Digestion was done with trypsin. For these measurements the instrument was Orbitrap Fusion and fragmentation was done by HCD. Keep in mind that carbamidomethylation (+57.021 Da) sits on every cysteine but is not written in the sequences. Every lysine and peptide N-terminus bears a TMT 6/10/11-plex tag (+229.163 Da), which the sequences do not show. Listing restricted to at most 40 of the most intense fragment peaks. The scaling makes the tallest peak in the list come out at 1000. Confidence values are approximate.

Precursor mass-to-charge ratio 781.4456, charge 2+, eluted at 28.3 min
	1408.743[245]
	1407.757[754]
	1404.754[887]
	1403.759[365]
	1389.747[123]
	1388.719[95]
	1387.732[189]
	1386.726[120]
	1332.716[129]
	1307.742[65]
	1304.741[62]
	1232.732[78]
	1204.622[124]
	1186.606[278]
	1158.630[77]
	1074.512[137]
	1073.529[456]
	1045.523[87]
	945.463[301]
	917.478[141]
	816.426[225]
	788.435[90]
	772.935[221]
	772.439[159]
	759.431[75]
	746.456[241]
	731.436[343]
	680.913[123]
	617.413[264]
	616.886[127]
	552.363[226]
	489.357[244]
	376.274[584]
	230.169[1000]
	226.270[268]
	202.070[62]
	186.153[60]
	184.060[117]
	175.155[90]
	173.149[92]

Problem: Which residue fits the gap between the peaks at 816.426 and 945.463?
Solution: The step is 129.037; glutamate (E) has residue mass 129.043 and matches it.

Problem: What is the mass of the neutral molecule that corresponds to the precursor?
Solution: 1560.877 Da, which is the difference m/z − 1.00728 multiplied by 2.

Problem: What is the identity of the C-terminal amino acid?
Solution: K, that is, lysine.

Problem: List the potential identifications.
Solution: TVQEEEQLK
Conf.: probable

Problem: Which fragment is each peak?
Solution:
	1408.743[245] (n/a)
	1407.757[754] (n/a)
	1404.754[887] (n/a)
	1403.759[365] (n/a)
	1389.747[123] (n/a)
	1388.719[95] (n/a)
	1387.732[189] (n/a)
	1386.726[120] (n/a)
	1332.716[129] (n/a)
	1307.742[65] (n/a)
	1304.741[62] (n/a)
	1232.732[78] (n/a)
	1204.622[124] (n/a)
	1186.606[278] (b8)
	1158.630[77] (n/a)
	1074.512[137] (n/a)
	1073.529[456] (b7)
	1045.523[87] (a7)
	945.463[301] (b6)
	917.478[141] (a6)
	816.426[225] (b5)
	788.435[90] (a5)
	772.935[221] (precursor-NH3^2)
	772.439[159] (precursor-H2O^2)
	759.431[75] (n/a)
	746.456[241] (y4)
	731.436[343] (n/a)
	680.913[123] (n/a)
	617.413[264] (y3)
	616.886[127] (n/a)
	552.363[226] (n/a)
	489.357[244] (y2)
	376.274[584] (y1)
	230.169[1000] (whole tag)
	226.270[268] (n/a)
	202.070[62] (n/a)
	186.153[60] (n/a)
	184.060[117] (n/a)
	175.155[90] (n/a)
	173.149[92] (n/a)

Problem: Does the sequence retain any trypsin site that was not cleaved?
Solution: None.

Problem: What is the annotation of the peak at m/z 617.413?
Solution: m/z 617.413 represents y3, namely the last 3 residues (QLK), charge 1+.